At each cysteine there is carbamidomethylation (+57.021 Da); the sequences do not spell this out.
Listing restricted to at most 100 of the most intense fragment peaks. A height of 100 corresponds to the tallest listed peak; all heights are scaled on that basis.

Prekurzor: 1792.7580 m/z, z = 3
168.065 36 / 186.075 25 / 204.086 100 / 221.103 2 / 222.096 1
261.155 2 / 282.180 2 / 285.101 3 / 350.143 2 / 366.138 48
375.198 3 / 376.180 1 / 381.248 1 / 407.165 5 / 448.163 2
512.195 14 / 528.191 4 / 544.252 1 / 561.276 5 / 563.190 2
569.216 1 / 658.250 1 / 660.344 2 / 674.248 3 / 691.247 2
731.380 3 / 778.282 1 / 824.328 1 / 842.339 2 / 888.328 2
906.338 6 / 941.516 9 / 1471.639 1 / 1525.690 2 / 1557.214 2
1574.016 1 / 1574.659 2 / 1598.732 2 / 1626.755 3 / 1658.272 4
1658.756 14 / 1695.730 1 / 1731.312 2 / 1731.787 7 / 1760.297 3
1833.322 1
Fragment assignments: no assignments
First choice: unidentified
Precursor neutral mass: 5375.252 Da

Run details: Peptides were produced with trypsin as the protease. Fragmented by HCD.